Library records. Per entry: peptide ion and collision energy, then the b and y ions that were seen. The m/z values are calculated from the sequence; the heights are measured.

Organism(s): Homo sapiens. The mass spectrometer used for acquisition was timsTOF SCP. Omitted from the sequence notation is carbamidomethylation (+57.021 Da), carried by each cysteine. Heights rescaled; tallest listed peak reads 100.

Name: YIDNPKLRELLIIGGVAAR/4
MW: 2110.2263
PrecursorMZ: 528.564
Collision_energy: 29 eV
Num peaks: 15
277.155 44 b2
317.193 32 y3
392.182 36 b3
416.262 25 y4
473.283 33 y5
506.225 11 b4
530.305 100 y6
565.304 49 b9++
621.846 30 b10++
643.389 41 y7
678.388 6 b11++
734.930 5 b12++
756.473 23 y8
848.493 23 b15++
974.589 20 y18++

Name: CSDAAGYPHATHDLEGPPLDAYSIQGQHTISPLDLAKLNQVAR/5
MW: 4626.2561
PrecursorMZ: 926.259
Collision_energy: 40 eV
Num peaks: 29
345.224 100 y3
363.097 80 b3
434.134 37 b4
450.275 73 y8++
473.283 100 y4
480.187 80 b9++
505.171 47 b5
506.817 61 y9++
562.193 10 b6
566.230 42 b11++
587.326 57 y5
692.273 20 b13++
700.410 12 y6
712.915 10 y13++
725.256 67 b7
748.815 62 b14++
813.336 98 b15++
819.981 60 y15++
828.505 22 y7
841.847 74 b16++
890.373 49 b17++
899.542 78 y8
959.368 44 b9
981.050 66 y18++
995.442 10 b19++
1045.079 28 y19++
1131.452 10 b11
1213.521 61 b23++
1268.511 32 b12

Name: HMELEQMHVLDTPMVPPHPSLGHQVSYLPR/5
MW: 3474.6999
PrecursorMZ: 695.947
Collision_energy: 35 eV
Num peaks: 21
269.107 54 b2
385.256 43 y3
511.233 54 b4
518.721 67 b8++
548.319 25 y4
568.255 55 b9++
585.325 64 y10++
635.351 44 y5
640.276 7 b5
677.367 100 y12++
682.310 37 b11++
732.834 34 b12++
734.420 32 y6
768.334 29 b6
794.423 30 y14++
842.950 34 y15++
846.881 58 b14++
862.478 17 y7
896.415 38 b15++
899.375 14 b7
1135.502 7 b9

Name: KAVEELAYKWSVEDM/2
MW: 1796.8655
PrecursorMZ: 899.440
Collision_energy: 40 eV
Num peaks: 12
265.085 77 y2
394.128 81 y3
428.250 57 b4
557.293 40 b5
580.228 64 y5
670.377 86 b6
741.414 74 b7
766.308 77 y6
894.403 84 y7
904.477 100 b8
1032.572 60 b9
1218.652 26 b10

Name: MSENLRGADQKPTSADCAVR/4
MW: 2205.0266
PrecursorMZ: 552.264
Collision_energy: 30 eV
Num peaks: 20
274.187 60 y2
310.645 52 y5++
345.224 48 y3
440.203 71 y8++
487.722 61 b9++
488.729 74 y9++
505.255 100 y4
552.777 55 y10++
615.798 46 b11++
616.806 60 y11++
620.282 61 y5
664.325 71 b12++
691.319 30 y6
738.349 41 y14++
758.365 42 b14++
778.351 76 y7
879.399 61 y8
976.452 68 y9
1102.495 56 b10
1230.590 27 b11

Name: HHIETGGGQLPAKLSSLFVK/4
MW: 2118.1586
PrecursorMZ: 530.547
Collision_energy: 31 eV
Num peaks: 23
246.181 43 y2
259.130 97 b4++
275.125 100 b2
297.186 11 y5++
309.653 33 b5++
388.209 64 b3
393.250 83 y3
506.334 58 y4
517.252 47 b4
545.337 43 y10++
593.366 37 y5
601.879 57 y11++
618.299 77 b5
675.321 47 b6
680.398 49 y6
722.930 26 y14++
732.342 40 b7
793.482 74 y7
801.964 51 y16++
917.422 26 b9
921.577 16 y8
992.614 47 y9
1089.667 28 y10

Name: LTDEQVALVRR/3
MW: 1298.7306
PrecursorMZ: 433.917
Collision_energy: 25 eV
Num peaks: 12
215.139 4 b2
421.272 37 y7++
430.288 59 y3
459.209 11 b4
485.793 44 y8++
543.307 100 y9++
543.373 9 y4
563.317 34 b10++
593.831 71 y10++
614.410 28 y5
713.478 21 y6
757.373 8 b7

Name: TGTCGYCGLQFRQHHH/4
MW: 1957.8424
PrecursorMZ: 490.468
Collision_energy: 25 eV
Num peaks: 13
293.136 95 y2
430.195 68 y3
431.215 56 y6++
477.176 62 b5
495.244 88 y7++
551.786 98 y8++
558.253 63 y4
580.297 100 y9++
640.240 11 b6
660.312 91 y10++
741.844 11 y11++
857.292 48 b8
861.423 42 y6

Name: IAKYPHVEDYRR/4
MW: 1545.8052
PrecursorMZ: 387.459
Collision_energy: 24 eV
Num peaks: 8
419.214 68 y6++
487.744 60 y7++
494.283 43 y3
536.270 100 y8++
609.310 50 y4
617.802 45 y9++
738.353 53 y5
837.421 45 y6

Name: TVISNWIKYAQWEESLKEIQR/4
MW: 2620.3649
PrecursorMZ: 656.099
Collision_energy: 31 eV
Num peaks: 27
201.123 31 b2
337.203 78 y5++
393.745 26 y6++
416.262 62 y3
437.261 40 y7++
501.783 78 y8++
515.282 52 b5
545.304 18 y4
553.306 69 b9++
566.304 43 y9++
652.854 40 b11++
659.344 45 y10++
673.399 19 y5
701.362 33 b6
723.373 40 y11++
745.893 57 b12++
758.891 100 y12++
786.483 37 y6
810.414 35 b13++
814.446 23 b7
840.423 43 y13++
873.515 31 y7
904.471 57 y14++
942.541 31 b8
961.013 37 y15++
1002.558 47 y8
1131.600 18 y9

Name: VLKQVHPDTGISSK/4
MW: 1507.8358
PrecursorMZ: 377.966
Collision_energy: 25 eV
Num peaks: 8
234.145 39 y2
321.177 100 y3
434.261 31 y4
469.313 7 b4
491.282 27 y5
509.788 29 b9++
568.382 46 b5
705.441 24 b6

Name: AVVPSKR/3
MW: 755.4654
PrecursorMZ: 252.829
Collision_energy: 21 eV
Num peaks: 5
244.153 54 y4++
303.214 51 y2
390.246 66 y3
487.299 100 y4
586.367 29 y5